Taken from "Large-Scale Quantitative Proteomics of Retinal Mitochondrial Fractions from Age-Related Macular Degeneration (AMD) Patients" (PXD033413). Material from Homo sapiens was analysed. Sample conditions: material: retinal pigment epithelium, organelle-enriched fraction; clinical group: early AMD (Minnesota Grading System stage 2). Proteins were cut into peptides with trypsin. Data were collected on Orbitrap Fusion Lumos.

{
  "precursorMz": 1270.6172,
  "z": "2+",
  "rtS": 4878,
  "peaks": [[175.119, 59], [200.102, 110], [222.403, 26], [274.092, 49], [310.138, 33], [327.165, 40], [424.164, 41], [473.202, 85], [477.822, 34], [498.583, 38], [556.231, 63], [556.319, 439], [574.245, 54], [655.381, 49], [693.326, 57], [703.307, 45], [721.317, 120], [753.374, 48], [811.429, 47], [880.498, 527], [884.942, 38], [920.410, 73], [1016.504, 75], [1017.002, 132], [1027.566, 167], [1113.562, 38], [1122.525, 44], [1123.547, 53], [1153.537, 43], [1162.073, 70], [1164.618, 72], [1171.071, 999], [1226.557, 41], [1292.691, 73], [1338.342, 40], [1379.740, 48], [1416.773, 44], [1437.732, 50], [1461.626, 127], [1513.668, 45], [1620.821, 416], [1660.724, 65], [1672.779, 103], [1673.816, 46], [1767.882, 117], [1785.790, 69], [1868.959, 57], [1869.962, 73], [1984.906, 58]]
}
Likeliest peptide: AQPPDYTFPSGSGAHFPQVPGGAVR
Match probability: 99%
Next best: none in contention
Modifications: none
Formula: C115H166N32O34
Theoretical neutral mass: 2539.2244 Da
Matched intensity: 78%
Bonds covered: 14 of 24
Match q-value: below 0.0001
Protein match: Phosphatidylinositol 4-kinase type 2-alpha (PI4K2A, Q9BTU6)
Location: 13-37
Taxon: Homo sapiens
Fragment matches:
175.119,y1
200.102,b2
310.138,int PPD
473.202,int PPDY
556.319,y6
655.381,y7
721.317,int PPDYTF
753.374,y16-H2O++
880.498,y9
920.410,b8
1016.504,y20++
1017.002,y20++ iso1
1027.566,y10
1113.562,y22-H2O++
1122.525,y22++
1162.073,y23-H2O++
1164.618,y11
1171.071,y23++
1292.691,y13
1379.740,y14
1513.668,b15
1620.821,y17
1660.724,b16
1767.882,y18
1868.959,y19
1869.962,y19 iso1
1984.906,b19